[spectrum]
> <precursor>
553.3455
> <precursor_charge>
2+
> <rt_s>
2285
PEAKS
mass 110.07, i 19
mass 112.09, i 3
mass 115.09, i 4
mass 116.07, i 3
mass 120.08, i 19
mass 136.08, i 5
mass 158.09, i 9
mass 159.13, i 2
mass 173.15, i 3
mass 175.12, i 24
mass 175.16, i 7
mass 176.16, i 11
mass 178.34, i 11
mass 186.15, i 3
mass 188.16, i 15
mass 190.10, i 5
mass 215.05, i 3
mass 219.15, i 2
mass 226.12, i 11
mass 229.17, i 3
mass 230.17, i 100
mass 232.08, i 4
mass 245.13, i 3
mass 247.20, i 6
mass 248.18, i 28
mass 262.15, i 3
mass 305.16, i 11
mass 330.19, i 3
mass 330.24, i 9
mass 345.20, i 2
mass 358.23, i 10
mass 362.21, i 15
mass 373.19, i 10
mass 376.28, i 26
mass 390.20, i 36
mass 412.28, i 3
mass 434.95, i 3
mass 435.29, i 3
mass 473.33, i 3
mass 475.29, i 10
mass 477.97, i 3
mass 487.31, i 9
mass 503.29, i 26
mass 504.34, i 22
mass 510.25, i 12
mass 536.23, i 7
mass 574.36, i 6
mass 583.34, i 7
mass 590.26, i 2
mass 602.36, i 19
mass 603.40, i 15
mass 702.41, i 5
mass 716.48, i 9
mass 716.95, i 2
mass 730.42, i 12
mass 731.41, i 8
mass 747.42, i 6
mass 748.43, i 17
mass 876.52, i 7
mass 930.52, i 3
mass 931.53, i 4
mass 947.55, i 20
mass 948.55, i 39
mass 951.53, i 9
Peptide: (+229.16)-MAAVAGK(+229.16)
How sure: low
Neutral mass: 1104.676 Da
Ion assignments: cleaved tag (230.17), y1 (376.28), a3 (475.29), y3-NH3 (487.31), b3 (503.29), y3 (504.34), a4 (574.36), b4 (602.36), y4 (603.40), b6 (730.42)

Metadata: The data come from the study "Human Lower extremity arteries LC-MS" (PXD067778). Sample from Homo sapiens. Sample conditions: material: lower extremity artery. Digestion: trypsin. The peptide ions were fragmented by HCD; the mass spectrometer was TripleTOF 5600.